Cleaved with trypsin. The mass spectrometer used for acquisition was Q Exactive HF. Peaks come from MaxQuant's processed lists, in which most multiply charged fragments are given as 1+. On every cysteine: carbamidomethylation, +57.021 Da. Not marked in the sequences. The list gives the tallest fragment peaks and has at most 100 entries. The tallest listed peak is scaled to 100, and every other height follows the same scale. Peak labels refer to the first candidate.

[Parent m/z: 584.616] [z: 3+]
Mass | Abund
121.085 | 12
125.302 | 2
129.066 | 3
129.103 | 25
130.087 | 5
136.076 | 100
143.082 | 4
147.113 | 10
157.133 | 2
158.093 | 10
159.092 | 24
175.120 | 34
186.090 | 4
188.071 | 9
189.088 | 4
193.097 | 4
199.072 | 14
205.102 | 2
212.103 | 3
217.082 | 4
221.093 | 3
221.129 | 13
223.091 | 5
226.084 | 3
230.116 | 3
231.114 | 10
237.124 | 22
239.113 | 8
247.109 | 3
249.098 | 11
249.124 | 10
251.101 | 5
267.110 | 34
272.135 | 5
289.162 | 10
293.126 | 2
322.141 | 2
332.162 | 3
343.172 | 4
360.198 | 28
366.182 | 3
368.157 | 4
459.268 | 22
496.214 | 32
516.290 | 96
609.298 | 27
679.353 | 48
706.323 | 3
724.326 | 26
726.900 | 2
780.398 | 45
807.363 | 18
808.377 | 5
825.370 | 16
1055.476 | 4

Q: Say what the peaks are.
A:
m/z 136.076: imm Y
m/z 516.290: y5
m/z 679.353: y6
m/z 780.398: y7
m/z 267.110: b2
m/z 175.120: y1
m/z 496.214: b5
m/z 360.198: y3
m/z 609.298: b6
m/z 724.326: b7
m/z 459.268: y4
m/z 807.363: b8-18
m/z 825.370: b8
m/z 199.072: internal DT-18
m/z 221.129: internal TF-28
m/z 249.098: b2-18
m/z 158.093: y1-17
m/z 231.114: internal TF-18
m/z 289.162: y2
m/z 249.124: internal TF
m/z 239.113: a2
m/z 272.135: y2-17
m/z 343.172: y3-17
m/z 368.157: b3
m/z 217.082: internal DT
m/z 189.088: internal DT-28
m/z 1055.476: b10-18
m/z 193.097: internal YG-28
m/z 129.066: internal GA
m/z 221.093: internal YG
m/z 706.323: b7-18
m/z 322.141: internal TYG

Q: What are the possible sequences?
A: HETGAIDTFTYGVANR
Posterior probability: 0.99
Alternative assignments: none

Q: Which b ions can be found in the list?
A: b2, b3, b5, b6, b7 and b8.

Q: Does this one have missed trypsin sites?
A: No missed cleavages.

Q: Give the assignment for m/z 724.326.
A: m/z 724.326 represents b7, namely the first 7 residues (HETGAID), charge 1+.